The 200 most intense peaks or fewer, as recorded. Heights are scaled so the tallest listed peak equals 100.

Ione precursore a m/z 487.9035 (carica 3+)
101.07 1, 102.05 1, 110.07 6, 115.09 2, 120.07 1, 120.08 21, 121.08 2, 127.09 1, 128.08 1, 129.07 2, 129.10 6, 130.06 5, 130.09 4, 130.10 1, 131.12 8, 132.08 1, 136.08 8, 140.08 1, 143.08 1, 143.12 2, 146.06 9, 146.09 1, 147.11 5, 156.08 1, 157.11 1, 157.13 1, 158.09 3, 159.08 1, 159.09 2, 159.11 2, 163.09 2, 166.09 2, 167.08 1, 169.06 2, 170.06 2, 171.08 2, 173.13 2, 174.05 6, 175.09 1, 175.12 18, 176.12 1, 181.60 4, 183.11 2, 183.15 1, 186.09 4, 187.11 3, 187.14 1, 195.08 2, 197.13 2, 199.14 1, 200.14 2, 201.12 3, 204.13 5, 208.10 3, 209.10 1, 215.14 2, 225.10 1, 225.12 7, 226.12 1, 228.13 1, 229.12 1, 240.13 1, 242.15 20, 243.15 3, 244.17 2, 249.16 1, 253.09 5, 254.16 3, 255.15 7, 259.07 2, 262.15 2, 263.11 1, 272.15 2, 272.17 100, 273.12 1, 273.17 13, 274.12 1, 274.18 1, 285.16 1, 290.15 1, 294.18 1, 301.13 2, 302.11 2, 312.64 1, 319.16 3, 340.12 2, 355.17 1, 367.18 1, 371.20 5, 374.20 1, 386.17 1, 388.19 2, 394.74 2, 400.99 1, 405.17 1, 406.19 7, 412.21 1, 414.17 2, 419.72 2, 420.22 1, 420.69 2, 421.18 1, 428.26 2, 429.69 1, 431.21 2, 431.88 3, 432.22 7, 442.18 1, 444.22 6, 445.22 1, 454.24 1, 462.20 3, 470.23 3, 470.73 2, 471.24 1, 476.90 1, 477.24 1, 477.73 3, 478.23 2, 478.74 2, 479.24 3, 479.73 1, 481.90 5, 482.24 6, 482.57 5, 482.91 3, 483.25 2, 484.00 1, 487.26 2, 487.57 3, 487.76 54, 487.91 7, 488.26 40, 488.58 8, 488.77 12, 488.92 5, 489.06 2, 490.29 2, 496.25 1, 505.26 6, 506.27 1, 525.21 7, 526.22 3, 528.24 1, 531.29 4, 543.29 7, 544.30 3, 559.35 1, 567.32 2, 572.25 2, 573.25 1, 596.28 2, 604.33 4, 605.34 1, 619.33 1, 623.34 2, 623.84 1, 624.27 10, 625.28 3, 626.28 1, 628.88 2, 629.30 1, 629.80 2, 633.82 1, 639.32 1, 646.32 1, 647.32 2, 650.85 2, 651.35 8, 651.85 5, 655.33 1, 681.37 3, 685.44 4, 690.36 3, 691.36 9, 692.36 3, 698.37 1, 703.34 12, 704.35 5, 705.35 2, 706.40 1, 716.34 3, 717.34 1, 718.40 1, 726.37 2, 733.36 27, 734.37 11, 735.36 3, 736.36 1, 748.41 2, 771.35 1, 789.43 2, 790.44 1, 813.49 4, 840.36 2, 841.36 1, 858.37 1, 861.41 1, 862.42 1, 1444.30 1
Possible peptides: {"DHSGQVFSVVSN[+0.9840]GK": 0.99}
Elemental formula: C62H96N18O23
Theoretical neutral mass: 1460.6896 Da
Matched intensity: 20%
Bond coverage: 11 of 13
Source protein: Thrombospondin-1 (THBS1, P07996)
Protein's organism: Homo sapiens
Fragment matches: Q immonium = 101.07; H immonium = 110.07; F immonium = 120.08; F immonium 13C = 121.08; y1-H2O = 129.10; y1-NH3 = 130.09; y1 = 147.11; y2-NH3 = 187.11; y2 = 204.13; a2 = 225.10; b2 = 253.09; b5++ = 263.11; internal GQV = 285.16; b6++ = 312.64; y3 = 319.16; b3 = 340.12; b7++ = 386.17; y4-H2O = 388.19; y4 = 406.19; y8++ = 419.72; y8++ 13C = 420.22; b8-H2O++ = 420.69; b8-NH3++ = 421.18; b8++ = 429.69; internal GQVF = 432.22; parent-H2O+++ = 481.90; parent-H2O+++ 13C = 482.24; parent-H2O+++ 13C2 = 482.57; parent-H2O+++ 13C3 = 482.91; y5 = 505.26; y5 13C = 506.27; b5 = 525.21; a6 = 596.28; y6 = 604.33; y6 13C = 605.34; b6 = 624.27; b6 13C = 625.28; b6 13C2 = 626.28; y7 = 691.36; y7 13C = 692.36; b8-H2O = 840.36; b8 = 858.37

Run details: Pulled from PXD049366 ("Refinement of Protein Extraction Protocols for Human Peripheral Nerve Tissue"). Sample origin: Homo sapiens. Experimental condition: material: sural nerve tissue, fresh frozen; extract: RIPA buffer then 8 M urea, Bullet Blender; dose: 4700 µg tissue. Digestion: trypsin. The measurements used Orbitrap Eclipse as the mass spectrometer and HCD for fragmentation.